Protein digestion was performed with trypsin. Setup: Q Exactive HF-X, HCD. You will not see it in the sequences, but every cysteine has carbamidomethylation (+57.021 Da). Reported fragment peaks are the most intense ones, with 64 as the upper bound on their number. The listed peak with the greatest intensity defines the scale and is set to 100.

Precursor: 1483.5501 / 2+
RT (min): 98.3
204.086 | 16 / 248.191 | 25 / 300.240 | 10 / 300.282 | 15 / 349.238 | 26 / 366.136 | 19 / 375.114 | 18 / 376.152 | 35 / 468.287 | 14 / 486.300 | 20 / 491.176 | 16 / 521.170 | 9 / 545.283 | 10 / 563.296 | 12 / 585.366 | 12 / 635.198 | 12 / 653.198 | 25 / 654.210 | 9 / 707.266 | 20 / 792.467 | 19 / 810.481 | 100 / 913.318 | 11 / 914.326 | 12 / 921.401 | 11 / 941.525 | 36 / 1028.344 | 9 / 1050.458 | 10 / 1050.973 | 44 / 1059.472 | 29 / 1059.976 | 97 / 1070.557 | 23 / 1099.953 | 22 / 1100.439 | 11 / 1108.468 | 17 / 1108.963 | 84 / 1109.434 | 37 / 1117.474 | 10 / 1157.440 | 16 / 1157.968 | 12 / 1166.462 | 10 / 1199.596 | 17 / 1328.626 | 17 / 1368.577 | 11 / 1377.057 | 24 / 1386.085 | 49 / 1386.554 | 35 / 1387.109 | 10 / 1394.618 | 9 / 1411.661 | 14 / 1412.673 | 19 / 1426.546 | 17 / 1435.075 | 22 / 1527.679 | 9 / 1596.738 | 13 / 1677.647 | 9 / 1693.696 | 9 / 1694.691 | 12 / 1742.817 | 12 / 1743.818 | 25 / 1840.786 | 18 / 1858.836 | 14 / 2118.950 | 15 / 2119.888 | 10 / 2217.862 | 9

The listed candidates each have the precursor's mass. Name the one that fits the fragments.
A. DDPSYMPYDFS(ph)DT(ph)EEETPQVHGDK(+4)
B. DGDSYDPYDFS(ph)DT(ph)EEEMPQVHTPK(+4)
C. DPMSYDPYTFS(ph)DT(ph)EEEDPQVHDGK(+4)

B, namely DGDSYDPYDFS(ph)DT(ph)EEEMPQVHTPK(+4). b and y ions that find a matching peak: 0 for A, 14 for B and 0 for C.

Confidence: 0.99
Fragment ions: 248.191 y2 | 349.238 y3 | 375.114 b4 | 376.152 int. YDP | 468.287 y4-H2O | 486.300 y4 | 491.176 int. DPYD | 563.296 int. PQVHT | 585.366 y5 | 635.198 b6-H2O | 653.198 b6 | 792.467 y7-H2O | 810.481 y7 | 913.318 b8 | 914.326 b8 iso1 | 941.525 y8 | 1028.344 b9 | 1070.557 y9 | 1108.468 y18-H3PO4²⁺ | 1157.440 y18²⁺ | 1199.596 y10 | 1328.626 y11 | 1377.057 y23-H3PO4²⁺ | 1411.661 y12-H3PO4 | 1412.673 y12-H3PO4 iso1 | 1693.696 y14-H3PO4 | 1694.691 y14-H3PO4 iso1 | 1840.786 y15-H3PO4